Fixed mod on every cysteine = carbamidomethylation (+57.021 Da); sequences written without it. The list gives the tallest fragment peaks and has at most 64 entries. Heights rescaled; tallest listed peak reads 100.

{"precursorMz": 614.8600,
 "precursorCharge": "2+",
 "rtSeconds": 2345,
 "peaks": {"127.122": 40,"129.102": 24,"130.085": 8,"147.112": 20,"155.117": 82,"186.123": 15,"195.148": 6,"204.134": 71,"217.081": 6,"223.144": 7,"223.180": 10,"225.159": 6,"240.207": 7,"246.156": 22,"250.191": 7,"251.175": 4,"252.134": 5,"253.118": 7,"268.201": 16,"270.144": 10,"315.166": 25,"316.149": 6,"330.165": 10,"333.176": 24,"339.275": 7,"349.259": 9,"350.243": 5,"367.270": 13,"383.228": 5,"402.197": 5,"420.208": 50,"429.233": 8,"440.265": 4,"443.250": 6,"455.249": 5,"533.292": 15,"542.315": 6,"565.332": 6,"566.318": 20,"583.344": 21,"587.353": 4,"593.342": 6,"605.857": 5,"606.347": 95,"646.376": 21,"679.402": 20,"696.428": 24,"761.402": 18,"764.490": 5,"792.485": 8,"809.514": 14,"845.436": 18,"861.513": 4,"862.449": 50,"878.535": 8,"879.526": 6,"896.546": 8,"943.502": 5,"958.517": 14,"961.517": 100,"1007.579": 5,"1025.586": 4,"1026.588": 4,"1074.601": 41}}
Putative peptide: (+26.02)-KLVTDLLSEGK
ID confidence: 90%
Mods: an acetaldehyde adduct on the N-terminus | Calculated mass: 1227.7075 Da | Error: -1.6 ppm | Matched intensity: 87% | Bonds covered: 10 of 10 | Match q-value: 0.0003 | Neutral mass: 1227.705 Da | Order not shown by the fragments: none
Identified fragments: 127.122 is a1, 129.102 is y1-H2O, 130.085 is y1-NH3, 147.112 is y1, 155.117 is b1, 186.123 is y2-H2O, 204.134 is y2, 217.081 is int(TD), 240.207 is a2, 250.191 is b2-H2O, 251.175 is b2-NH3, 268.201 is b2, 315.166 is y3-H2O, 316.149 is y3-NH3, 330.165 is int(TDL), 333.176 is y3, 339.275 is a3, 349.259 is b3-H2O, 350.243 is b3-NH3, 367.270 is b3, 402.197 is y4-H2O, 420.208 is y4, 429.233 is int(LVTD), 440.265 is b8-NH3²⁺, 443.250 is int(TDLL), 533.292 is y5, 565.332 is b5-H2O, 566.318 is b5-NH3, 583.344 is b5, 605.857 is parent-H2O²⁺, 606.347 is parent-NH3²⁺, 646.376 is y6, 679.402 is b6-NH3, 696.428 is b6, 761.402 is y7, 792.485 is b7-NH3, 809.514 is b7, 862.449 is y8, 878.535 is b8-H2O, 896.546 is b8, 943.502 is y9-H2O, 961.517 is y9, 1007.579 is b9-H2O, 1025.586 is b9, 1026.588 is b9+i, 1074.601 is y10

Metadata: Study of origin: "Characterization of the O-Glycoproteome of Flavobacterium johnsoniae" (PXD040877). The sample originates from Flavobacterium johnsoniae UW101. Sample conditions: strain: UW101; extract: SDS-PAGE gel bands, trypsin digest. Digestion protease: trypsin. Analysis was carried out on Orbitrap Fusion Lumos.